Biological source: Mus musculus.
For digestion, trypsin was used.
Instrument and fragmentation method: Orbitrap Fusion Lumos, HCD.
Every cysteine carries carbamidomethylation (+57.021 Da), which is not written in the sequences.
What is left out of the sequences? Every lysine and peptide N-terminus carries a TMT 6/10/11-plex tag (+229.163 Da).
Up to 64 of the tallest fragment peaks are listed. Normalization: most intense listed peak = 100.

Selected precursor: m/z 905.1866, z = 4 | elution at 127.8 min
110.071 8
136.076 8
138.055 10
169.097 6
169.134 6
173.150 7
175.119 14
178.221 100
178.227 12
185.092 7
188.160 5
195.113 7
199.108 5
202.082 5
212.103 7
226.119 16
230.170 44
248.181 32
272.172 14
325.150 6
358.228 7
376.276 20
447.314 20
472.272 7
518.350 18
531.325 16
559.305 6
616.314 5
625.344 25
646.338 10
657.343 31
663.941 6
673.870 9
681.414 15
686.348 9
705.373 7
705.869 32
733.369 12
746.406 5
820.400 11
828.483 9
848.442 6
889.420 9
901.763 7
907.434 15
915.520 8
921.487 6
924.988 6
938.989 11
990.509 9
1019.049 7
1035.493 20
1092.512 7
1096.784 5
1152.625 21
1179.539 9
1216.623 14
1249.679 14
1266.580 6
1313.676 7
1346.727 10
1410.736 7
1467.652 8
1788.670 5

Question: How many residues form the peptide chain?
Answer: 33 residues.

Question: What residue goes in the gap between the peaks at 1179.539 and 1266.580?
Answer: The separation is 87.041, consistent with serine (S) at residue mass 87.032.

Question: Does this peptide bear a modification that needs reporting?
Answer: Yes. On the peptide: oxidation on M27.

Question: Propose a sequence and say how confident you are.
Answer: QNSSSSSQGSSSNSGGGSGIPQPPPGM(ox)SFYAAK, 99%

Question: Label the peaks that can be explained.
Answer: y1 376.276, y2 447.314, y3 518.350, y4 681.414, y5 828.483, y6 915.520, y9 1216.623, y10 1313.676, y10²⁺ 657.343, y11 1410.736, y11²⁺ 705.869, b1 358.228, b2 472.272, b3 559.305, b4 646.338, b5 733.369, b6 820.400, b7 907.434, b8 1035.493, b9 1092.512, b10 1179.539, b11 1266.580, b13 1467.652, y9-CH4SO 1152.625, y10-CH4SO 1249.679, y10-CH4SO²⁺ 625.344, y11-CH4SO 1346.727, y11-CH4SO²⁺ 673.870, b7-H2O 889.420, a5 705.373, int. SGG 202.082, imm Y 136.076, cleaved tag 230.170

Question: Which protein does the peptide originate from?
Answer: Proteasome adapter and scaffold protein ECM29 (Ecpas, Q6PDI5), residues 190 to 222.

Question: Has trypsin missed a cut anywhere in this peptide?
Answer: The peptide contains none.

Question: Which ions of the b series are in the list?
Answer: b1, b2, b3, b4, b5, b6, b7, b8, b9, b10, b11 and b13.

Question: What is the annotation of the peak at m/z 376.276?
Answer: m/z 376.276 is assigned as y1, that is, the last residue (K), charge 1+.